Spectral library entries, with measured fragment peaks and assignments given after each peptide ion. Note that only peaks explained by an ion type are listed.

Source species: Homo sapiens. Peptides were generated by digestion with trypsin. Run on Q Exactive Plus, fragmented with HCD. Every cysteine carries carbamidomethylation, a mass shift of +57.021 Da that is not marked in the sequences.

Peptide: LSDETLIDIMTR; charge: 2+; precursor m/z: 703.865
1293.629;347 (y11)
1206.596;339 (y10)
1091.574;177 (y9)
962.539;658 (y8)
945.500;877 (y8-NH3)
861.487;608 (y7)
748.399;978 (y6)
635.317;999 (y5)
546.236;158 (b5)
520.291;496 (y4)
332.108;296 (SDE internal)
201.123;487 (b2)
175.119;692 (y1)
173.128;524 (a2)
104.053;175 (immonium M)
102.055;169 (immonium E)
Probability: 99%

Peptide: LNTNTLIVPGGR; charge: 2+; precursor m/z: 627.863
812.504;124 (y8)
711.450;175 (y7)
598.368;283 (y6)
505.781;169 (y10-NH3(2+))
485.283;205 (y5)
386.214;378 (y4)
228.134;999 (b2)
211.108;655 (b2-NH3)
200.139;170 (a2)
175.119;163 (y1)
Probability: 99%

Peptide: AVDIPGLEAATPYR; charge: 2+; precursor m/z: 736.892
1302.665;48 (y12)
1074.556;999 (y10)
1057.537;18 (y10-NH3)
1056.547;15 (y10-H2O)
977.503;126 (y9)
920.479;34 (y8)
807.399;103 (y7)
678.355;115 (y6)
607.320;57 (y5)
553.298;15 (b6)
539.279;25 (PGLEAA internal)
537.782;167 (y10(2+))
536.282;43 (y4)
468.245;20 (PGLEA internal)
435.235;75 (y3)
418.208;31 (y3-NH3)
399.224;25 (b4)
397.206;54 (PGLE internal)
383.192;28 (DIPG internal)
371.229;101 (a4)
300.156;16 (GLE internal)
286.139;872 (b3)
268.165;51 (IPG internal)
243.134;13 (LE internal)
229.117;19 (DI internal)
215.102;36 (VD internal)
201.123;192 (DI-CO internal)
175.118;40 (y1)
171.113;270 (b2)
155.081;75 (PG internal)
143.118;226 (a2)
136.076;35 (immonium Y)
102.055;15 (immonium E)
Probability: 99%

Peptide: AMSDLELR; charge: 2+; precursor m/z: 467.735
732.386;999 (y6)
645.355;174 (y5)
530.329;305 (y4)
417.244;45 (y3)
288.202;281 (y2)
203.084;108 (b2)
175.118;506 (y1)
175.090;595 (a2)
158.092;122 (y1-NH3)
112.087;45 (immonium R-NH3)
104.053;245 (immonium M)
Probability: 99%

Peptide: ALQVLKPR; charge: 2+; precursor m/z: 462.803
740.481;588 (y6)
612.422;693 (y5)
513.349;685 (y4)
400.267;314 (y3)
370.743;214 (y6(2+))
362.229;464 (y6-NH3(2+))
313.187;344 (b3)
272.171;622 (y2)
185.128;274 (b2)
175.119;999 (y1)
157.133;856 (a2)
101.071;475 (immonium Q)
Probability: 99%

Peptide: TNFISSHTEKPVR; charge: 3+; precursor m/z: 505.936
1040.543;274 (y9)
866.478;67 (y7)
729.425;409 (y6)
707.877;61 (y12(2+))
650.852;596 (y11(2+))
641.852;147 (y11-H2O(2+))
628.381;161 (y5)
577.318;558 (y10(2+))
568.318;69 (y10-H2O(2+))
520.777;999 (y9(2+))
511.772;369 (y9-H2O(2+))
499.337;233 (y4)
477.263;332 (y8(2+))
468.257;65 (y8-H2O(2+))
433.747;272 (y7(2+))
424.740;250 (y7-H2O(2+))
371.240;306 (y3)
363.166;154 (b3)
261.159;146 (FI internal)
239.113;147 (HT internal)
233.164;391 (FI-CO internal)
225.099;61 (SH internal)
216.098;811 (b2)
199.072;160 (b2-NH3)
198.087;61 (b2-H2O)
188.103;58 (a2)
175.119;632 (y1)
158.093;51 (y1-NH3)
120.081;645 (immonium F)
110.072;595 (immonium H)
102.055;66 (immonium E)
Probability: 99%